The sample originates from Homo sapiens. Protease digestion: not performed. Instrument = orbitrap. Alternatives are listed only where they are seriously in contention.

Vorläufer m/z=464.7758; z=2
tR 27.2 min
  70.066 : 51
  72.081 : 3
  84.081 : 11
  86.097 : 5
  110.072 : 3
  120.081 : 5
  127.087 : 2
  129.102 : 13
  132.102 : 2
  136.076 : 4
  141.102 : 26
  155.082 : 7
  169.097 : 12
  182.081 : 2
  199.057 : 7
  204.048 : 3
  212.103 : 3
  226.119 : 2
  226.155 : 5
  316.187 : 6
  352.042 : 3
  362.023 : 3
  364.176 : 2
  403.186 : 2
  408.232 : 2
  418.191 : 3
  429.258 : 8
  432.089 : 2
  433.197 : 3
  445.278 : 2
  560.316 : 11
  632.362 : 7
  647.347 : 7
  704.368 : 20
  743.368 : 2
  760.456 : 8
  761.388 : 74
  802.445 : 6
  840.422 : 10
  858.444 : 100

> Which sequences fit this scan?
- APKSTKPSL [0.99]

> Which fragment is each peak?
Imm-P 70.066
Imm-K-NH3 84.081
Imm-L/I 86.097
y1 132.102
a2 141.102
b2 169.097
y3 316.187
y8²⁺ 429.258
KSTK internal 445.278
y6 632.362
y7 760.456

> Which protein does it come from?
Regulator of MON1-CCZ1 complex (RMC1, Q96DM3), residues 200 to 208.

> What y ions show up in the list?
y1, y3, y6, y7 and y8.